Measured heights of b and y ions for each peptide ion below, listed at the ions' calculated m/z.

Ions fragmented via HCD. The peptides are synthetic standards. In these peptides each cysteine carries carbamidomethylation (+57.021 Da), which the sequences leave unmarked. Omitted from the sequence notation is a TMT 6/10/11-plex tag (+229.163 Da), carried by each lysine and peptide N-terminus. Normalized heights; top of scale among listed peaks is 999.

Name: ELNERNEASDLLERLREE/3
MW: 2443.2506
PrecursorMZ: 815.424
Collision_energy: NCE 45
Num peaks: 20
148.060 80 y1
351.698 120 y5++
359.213 849 b1
433.204 190 y3
436.245 180 b5++
472.297 470 b2
472.762 50 y7++
493.267 70 b6++
529.304 300 y8++
546.288 240 y4
557.788 180 b7++
586.340 609 b3
636.823 70 b9++
694.336 999 b10++
702.389 50 y5
715.382 350 b4
750.878 150 b11++
871.942 40 b13++
1114.569 60 b7
1387.665 60 b10

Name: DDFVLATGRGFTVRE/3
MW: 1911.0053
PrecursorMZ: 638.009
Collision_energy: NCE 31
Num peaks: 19
148.060 154 y1
345.197 231 b1
460.224 768 b2
547.291 77 y10++
602.830 461 b9++
603.833 154 y11++
607.292 615 b3
631.341 154 b10++
651.346 77 y5
653.367 77 y12++
704.875 154 b11++
706.361 999 b4
708.367 538 y6
726.902 922 y13++
755.399 307 b12++
784.415 307 y14++
804.933 384 b13++
819.445 307 b5
890.482 154 b6

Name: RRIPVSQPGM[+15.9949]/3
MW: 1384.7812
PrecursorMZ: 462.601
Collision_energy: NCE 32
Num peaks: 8
166.053 200 y1
223.075 70 y2
320.127 150 y3
426.292 20 b5++
469.809 110 b6++
533.838 999 b7++
582.364 60 b8++
610.875 599 b9++

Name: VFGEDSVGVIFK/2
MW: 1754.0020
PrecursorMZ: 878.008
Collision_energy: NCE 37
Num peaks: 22
329.239 999 b1
376.276 819 y1
476.307 360 b2
523.344 919 y2
533.328 200 b3
636.428 649 y3
662.371 290 b4
735.497 150 y4
777.398 859 b5
792.518 629 y5
864.430 470 b6
891.586 160 y6
963.498 270 b7
978.619 539 y7
1020.520 609 b8
1093.646 140 y8
1119.588 549 b9
1222.688 30 y9
1232.672 270 b10
1279.710 170 y10
1379.741 100 b11
1426.778 300 y11

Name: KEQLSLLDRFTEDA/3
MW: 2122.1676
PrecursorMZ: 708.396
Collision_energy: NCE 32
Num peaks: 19
205.082 189 y2
294.218 189 b1++
334.124 27 y3
358.739 783 b2++
422.768 999 b3++
479.310 648 b4++
522.826 621 b5++
579.368 540 b6++
587.428 54 b1
635.910 351 b7++
693.424 783 b8++
738.342 324 y6
853.369 81 y7
960.054 27 b12++
966.453 108 y8
1079.537 81 y9
1166.569 162 y10
1279.653 54 y11
1407.711 27 y12